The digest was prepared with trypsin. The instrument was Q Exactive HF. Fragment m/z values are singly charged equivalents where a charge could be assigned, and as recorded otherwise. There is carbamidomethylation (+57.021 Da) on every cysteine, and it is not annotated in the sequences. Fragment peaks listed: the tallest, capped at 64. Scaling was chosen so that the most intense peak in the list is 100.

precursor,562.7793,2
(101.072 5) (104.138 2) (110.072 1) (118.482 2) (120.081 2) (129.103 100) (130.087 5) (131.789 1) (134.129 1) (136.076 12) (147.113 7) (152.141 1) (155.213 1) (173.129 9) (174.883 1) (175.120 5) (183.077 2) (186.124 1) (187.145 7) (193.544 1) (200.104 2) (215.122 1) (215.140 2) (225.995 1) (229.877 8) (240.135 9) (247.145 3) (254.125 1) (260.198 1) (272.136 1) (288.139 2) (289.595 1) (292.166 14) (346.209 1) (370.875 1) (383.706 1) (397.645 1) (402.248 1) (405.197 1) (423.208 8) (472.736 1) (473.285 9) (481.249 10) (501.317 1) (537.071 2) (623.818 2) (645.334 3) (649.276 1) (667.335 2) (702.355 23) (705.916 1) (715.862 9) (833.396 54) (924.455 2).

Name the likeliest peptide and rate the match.
1. YKMGGDIANR (0.99)

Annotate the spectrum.
136.08 (imm(Y)); 175.12 (y1+); 272.14 (y2-NH3+); 292.17 (b2+); 405.20 (b3-H2O+); 423.21 (b3+); 472.74 (y9-NH3++); 473.29 (y4+); 481.25 (y9++); 645.33 (y6+); 702.36 (y7+); 833.40 (y8+)

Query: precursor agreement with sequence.
The theoretical value, m/z 562.7795, yields a relative error of -0.3 ppm.

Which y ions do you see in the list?
y1, y4, y6, y7, y8 and y9.

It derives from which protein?
Proliferation-associated protein 2G4 (Pa2g4, P50580), residues 21 to 30.